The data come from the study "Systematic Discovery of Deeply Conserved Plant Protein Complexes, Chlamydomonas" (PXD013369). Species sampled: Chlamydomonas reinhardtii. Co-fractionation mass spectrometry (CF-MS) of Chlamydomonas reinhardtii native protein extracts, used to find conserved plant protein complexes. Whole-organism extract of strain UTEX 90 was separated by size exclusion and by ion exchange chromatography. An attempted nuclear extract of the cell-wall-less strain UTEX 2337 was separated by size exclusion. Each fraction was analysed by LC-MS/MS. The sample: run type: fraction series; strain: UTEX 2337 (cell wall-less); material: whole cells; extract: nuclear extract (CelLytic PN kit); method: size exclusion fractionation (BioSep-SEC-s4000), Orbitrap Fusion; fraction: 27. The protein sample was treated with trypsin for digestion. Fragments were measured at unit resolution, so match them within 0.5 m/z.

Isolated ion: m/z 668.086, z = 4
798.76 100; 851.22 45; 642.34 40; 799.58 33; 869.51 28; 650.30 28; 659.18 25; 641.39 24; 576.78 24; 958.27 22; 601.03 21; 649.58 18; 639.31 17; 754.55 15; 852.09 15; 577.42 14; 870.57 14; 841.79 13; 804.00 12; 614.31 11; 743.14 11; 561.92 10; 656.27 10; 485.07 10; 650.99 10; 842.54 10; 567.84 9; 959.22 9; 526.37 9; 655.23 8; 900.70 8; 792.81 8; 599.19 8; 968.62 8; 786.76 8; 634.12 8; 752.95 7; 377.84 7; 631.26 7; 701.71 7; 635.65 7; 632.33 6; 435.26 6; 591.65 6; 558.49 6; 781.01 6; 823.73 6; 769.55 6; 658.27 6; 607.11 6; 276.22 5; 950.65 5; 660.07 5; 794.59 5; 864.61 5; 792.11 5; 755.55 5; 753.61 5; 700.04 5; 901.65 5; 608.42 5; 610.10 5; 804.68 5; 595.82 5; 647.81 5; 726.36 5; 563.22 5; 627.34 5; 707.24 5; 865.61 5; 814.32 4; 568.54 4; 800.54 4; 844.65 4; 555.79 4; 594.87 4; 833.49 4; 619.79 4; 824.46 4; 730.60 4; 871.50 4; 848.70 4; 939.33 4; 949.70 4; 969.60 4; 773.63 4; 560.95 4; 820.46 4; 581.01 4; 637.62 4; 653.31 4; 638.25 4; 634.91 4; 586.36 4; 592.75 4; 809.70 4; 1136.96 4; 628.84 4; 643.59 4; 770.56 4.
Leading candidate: FKHVEQPDKFLDSEVDLDEHIK isolated at M+1 (fair, 70%) or FKHVEQ[Deamidated]PDKFLDSEVDLDEHIK (speculative, 15%)
From protein: Beta-catenin-like protein 1 N-terminal domain-containing protein (CHLRE_02g093300v5, A0A2K3E1E8); Protein positions: 129-150; Species: Chlamydomonas reinhardtii
Annotated peaks under the best match:
798.76	y20³⁺
851.22	b14²⁺
869.51	y7
650.30	y11²⁺
641.39	y5 or b5
958.27	b16²⁺
601.03	b15³⁺
639.31	b16³⁺
754.55	y6
870.57	y7+i
804.00	b20³⁺
743.14	b12²⁺
485.07	y8²⁺
567.84	b14³⁺
526.37	y4
968.62	y8
769.55	b6
276.22	b2
755.55	y6+i
969.60	y8+i
770.56	b6+i